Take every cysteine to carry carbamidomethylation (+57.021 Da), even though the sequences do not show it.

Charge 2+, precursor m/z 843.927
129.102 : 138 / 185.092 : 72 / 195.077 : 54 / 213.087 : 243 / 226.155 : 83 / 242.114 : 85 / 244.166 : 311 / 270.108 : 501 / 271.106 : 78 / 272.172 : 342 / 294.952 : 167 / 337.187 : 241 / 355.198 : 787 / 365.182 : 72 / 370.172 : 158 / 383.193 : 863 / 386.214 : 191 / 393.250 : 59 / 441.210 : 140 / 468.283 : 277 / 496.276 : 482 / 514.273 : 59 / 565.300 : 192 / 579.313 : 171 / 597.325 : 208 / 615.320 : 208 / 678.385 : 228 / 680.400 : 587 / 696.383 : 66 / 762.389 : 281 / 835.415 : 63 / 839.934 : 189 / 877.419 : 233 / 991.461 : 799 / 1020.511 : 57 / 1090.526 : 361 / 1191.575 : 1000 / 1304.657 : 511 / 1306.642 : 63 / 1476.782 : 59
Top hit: PDGIITVNDFTQNPR
Probability correct: 50%
Close rivals: PDGLITVNDFTQNPR - 50%
The sequence fits with Ile and with Leu.
Assignments (top candidate):
a2 185.09
b2-H2O 195.08
b2 213.09
a3 242.11
b3 270.11
y2 272.17
a4 355.20
b4-H2O 365.18
b4 383.19
y3 386.21
TQNP internal 441.21
a5 468.28
b5 496.28
y4 514.27
b6-H2O 579.31
b6 597.33
y5 615.32
b7-H2O 678.39
y6 762.39
precursor-NH3++ 835.42
y7 877.42
y8 991.46
y9 1090.53
y10 1191.58
y11 1304.66

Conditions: Sample: Homo sapiens. For these spectra the fragmentation method was HCD.